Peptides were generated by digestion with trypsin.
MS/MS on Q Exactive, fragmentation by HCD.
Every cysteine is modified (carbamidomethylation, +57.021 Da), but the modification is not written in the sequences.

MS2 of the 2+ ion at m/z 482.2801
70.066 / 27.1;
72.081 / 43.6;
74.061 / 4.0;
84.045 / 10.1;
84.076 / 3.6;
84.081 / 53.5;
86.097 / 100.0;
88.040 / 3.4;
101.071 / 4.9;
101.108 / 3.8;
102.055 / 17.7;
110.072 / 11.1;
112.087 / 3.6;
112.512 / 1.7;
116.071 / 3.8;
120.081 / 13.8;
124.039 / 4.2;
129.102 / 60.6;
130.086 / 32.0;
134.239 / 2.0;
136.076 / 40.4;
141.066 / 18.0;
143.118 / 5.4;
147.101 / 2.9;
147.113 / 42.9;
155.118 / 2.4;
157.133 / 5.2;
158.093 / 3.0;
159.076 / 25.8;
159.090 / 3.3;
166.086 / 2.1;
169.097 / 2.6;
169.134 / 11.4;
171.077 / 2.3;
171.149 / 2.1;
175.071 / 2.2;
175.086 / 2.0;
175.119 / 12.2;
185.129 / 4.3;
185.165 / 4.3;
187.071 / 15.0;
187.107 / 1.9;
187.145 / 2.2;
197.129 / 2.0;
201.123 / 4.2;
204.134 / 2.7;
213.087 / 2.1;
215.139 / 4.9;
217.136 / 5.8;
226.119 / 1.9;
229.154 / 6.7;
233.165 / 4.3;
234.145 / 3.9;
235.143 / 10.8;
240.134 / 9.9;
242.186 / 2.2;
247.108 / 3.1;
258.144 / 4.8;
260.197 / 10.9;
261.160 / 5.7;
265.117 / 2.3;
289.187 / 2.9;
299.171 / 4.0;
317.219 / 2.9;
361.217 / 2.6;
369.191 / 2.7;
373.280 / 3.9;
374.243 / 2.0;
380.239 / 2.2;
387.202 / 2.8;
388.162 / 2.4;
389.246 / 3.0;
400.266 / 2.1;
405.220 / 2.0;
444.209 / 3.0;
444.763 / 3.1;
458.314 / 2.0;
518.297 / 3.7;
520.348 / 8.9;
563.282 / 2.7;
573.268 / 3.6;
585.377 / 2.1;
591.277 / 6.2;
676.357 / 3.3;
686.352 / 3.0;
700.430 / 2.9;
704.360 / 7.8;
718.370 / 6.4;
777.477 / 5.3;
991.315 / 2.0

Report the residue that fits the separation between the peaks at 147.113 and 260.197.
The difference is 113.084, which corresponds to leucine or isoleucine (L/I), residue mass 113.084.

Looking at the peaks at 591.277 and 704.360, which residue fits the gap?
The peaks are 113.083 apart, matching leucine or isoleucine (L/I) with residue mass 113.084.

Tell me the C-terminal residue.
Lysine (K)

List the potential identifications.
GEEKFLLK (prob. 98%)

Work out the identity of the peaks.
147.113 y(1)
260.197 y(2)
373.280 y(3)
520.348 y(4)
389.246 y(6)^2+
187.071 b(2)
444.209 b(4)
591.277 b(5)
704.360 b(6)
129.102 y(1)-18
130.086 y(1)-17
242.186 y(2)-18
380.239 y(6)-18^2+
444.763 y(7)-18^2+
573.268 b(5)-18
686.352 b(6)-18
159.076 a(2)
563.282 a(5)
374.243 internal FLL
518.297 internal EKFL
84.045 Imm-E-18
84.081 Imm-K-17
86.097 Imm-L/I
101.108 Imm-K
102.055 Imm-E
120.081 Imm-F

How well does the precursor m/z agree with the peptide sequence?
m/z calculated: 482.2791. Resulting error: +2.0 ppm.

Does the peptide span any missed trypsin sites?
Missed after K4; count 1.

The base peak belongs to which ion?
The ion Imm-L/I accounts for m/z 86.097: the immonium ion of leucine or isoleucine.

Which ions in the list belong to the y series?
y1, y2, y3, y4 and y6.